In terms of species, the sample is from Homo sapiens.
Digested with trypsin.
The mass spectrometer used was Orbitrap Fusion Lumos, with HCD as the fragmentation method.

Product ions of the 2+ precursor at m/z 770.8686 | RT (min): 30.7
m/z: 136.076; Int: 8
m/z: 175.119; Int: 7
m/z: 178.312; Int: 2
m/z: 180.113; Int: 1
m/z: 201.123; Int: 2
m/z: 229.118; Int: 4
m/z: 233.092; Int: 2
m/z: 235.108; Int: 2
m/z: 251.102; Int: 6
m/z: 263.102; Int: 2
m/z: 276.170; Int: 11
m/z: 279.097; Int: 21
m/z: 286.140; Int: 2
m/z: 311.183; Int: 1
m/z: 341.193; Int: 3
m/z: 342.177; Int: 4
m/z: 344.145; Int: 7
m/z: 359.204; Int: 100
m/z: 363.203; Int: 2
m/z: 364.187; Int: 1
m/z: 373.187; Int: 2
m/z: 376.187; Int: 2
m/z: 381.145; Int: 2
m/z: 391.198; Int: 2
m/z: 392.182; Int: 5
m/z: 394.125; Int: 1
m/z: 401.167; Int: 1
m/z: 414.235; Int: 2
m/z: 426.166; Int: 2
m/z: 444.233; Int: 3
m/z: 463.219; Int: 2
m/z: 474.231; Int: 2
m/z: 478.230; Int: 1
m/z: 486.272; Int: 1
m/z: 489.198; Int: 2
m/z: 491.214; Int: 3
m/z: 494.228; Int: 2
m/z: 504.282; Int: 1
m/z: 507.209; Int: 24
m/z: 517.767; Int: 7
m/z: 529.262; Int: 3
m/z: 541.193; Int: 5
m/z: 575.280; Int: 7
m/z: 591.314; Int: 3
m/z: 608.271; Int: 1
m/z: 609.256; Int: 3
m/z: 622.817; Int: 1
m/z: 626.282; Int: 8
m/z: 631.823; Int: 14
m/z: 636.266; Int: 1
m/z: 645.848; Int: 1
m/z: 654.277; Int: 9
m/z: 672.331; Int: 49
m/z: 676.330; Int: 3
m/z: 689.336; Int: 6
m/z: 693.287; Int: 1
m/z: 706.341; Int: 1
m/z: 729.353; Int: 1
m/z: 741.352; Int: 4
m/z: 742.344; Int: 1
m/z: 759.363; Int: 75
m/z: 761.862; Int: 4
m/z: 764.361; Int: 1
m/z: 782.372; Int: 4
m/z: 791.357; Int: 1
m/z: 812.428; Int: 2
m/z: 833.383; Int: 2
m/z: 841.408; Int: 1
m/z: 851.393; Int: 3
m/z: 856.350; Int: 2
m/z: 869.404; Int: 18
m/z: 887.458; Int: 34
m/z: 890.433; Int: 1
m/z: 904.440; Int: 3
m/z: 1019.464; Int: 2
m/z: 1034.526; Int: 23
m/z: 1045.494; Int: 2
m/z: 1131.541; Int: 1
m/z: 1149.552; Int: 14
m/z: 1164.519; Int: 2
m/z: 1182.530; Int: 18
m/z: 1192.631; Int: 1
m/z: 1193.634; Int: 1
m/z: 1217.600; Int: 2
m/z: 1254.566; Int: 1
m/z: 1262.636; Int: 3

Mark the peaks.
136.076 → imm Y
175.119 → y1
201.123 → int(DL-CO)
229.118 → int(DL)
235.108 → int(DF-CO)
251.102 → a2
263.102 → int(DF)
276.170 → int(FK)
279.097 → b2
286.140 → int(SPT)
341.193 → y3-H2O
342.177 → y3-NH3
344.145 → int(DLD)
359.204 → y3
363.203 → int(FKS)
364.187 → a3
376.187 → int(LDF)
391.198 → int(DFK)
392.182 → b3
401.167 → int(SPTD)
414.235 → int(KSPT)
444.233 → y8 2+
474.231 → y4
478.230 → int(DFKS)
489.198 → b4-H2O
491.214 → int(DLDF)
504.282 → int(LDFK)
507.209 → b4
517.767 → y9 2+
575.280 → y5
622.817 → y11-H2O 2+
626.282 → a5
631.823 → y11 2+
636.266 → b5-H2O
654.277 → b5
672.331 → y6
689.336 → y12 2+
741.352 → y7-H2O
742.344 → y7-NH3
759.363 → y7
761.862 → precursor-H2O 2+
764.361 → b6-H2O
782.372 → b6
841.408 → a7
851.393 → b7-H2O
869.404 → b7
887.458 → y8
1034.526 → y9
1131.541 → y10-H2O
1149.552 → y10
1164.519 → b10-H2O
1182.530 → b10
1262.636 → y11

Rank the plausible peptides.
YDLDFKSPTDPSR
Probability correct: 0.99

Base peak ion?
What appears at m/z 359.204 is y3, namely the last 3 residues (PSR), charge 1+.